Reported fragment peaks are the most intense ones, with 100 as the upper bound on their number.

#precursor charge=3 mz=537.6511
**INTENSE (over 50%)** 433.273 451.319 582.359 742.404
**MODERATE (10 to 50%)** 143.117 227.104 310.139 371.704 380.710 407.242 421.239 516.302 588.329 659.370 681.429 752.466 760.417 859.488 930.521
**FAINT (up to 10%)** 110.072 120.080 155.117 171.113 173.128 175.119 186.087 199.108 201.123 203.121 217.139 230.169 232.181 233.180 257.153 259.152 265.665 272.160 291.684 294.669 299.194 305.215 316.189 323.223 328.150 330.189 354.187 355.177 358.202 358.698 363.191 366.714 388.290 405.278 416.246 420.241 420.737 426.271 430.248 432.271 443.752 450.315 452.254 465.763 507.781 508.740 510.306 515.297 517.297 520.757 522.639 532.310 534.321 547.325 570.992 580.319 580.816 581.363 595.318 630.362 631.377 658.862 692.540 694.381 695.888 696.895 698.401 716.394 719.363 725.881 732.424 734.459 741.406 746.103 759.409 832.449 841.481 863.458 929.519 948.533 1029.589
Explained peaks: 451.319 y(1), 582.359 y(2), 291.684 y(2)++, 681.429 y(3), 752.466 y(4), 426.271 y(5)++, 433.273 b(1), 659.370 b(3), 760.417 b(4), 859.488 b(5), 930.521 b(6), 1029.589 b(7), 734.459 y(4)-H2O, 532.310 y(7)-H2O++, 742.404 b(4)-H2O, 841.481 b(5)-H2O, 405.278 a(1), 631.377 a(3), 732.424 a(4), 143.117 internal VA-CO, 171.113 internal VA, 173.128 internal TV-CO, 199.108 internal PE-CO, 201.123 internal TV, 227.104 internal PE, 272.160 internal TVA, 310.139 internal PET-H2O, 328.150 internal PET, 305.215 whole tag
Possible sequences:
1) (+304.21)-QPETVAVMK(+304.21)	confident, 99%
Modifications: a TMTpro tag on the N-terminus and a TMTpro tag on K9; Calculated mass: 1609.9359 Da; Error: -2.7 ppm; Explained intensity: 63%; Bonds covered: 7 of 8; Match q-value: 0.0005; From protein: Carboxypeptidase M (CPM, P14384)

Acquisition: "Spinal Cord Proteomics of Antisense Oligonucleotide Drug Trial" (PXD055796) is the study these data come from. Source organism: Homo sapiens. The digesting enzyme was trypsin. Acquired on Orbitrap Astral with HCD.